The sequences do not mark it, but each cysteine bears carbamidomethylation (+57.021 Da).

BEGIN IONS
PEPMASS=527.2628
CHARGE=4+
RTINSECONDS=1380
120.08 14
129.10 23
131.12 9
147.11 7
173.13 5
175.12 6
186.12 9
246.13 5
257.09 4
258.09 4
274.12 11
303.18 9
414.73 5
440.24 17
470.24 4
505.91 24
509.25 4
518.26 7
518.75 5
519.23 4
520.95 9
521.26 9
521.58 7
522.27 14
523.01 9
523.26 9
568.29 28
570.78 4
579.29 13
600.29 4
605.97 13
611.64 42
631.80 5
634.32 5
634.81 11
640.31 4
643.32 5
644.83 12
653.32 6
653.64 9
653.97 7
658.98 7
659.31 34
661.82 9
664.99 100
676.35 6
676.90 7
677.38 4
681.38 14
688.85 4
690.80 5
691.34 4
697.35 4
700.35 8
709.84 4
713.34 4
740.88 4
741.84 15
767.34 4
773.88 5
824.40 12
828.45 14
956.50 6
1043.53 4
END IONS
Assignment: ICGKTFNQNSQFIQHQR, secure
Chemical formula: C90H140N30O27S; Error: -0.2 ppm; Matched intensity: 58%; Order taken from the database: G3-K4
Assignments: 120.08 = F immonium; 175.12 = y1; 186.12 = GK internal; 246.13 = a2; 274.12 = b2; 303.18 = y2; 414.73 = y6++; 440.24 = y3; 470.24 = y7-NH3++; 522.27 = y8++; 523.01 = p-NH3++++; 523.26 = p-NH3++++ isotope; 568.29 = y4; 570.78 = y9-NH3++; 579.29 = y9++; 611.64 = y15+++; 634.32 = y10-H2O++; 634.81 = y10-NH3++; 643.32 = y10++; 664.99 = y16+++; 681.38 = y5; 691.34 = y11-H2O++; 700.35 = y11++; 713.34 = b12++; 773.88 = y12++; 824.40 = y13++; 828.45 = y6; 956.50 = y7; 1043.53 = y8

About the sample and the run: Experimental condition: run type: standard. Fragmentation mode: HCD. No biological sample was used; the peptides were synthesised.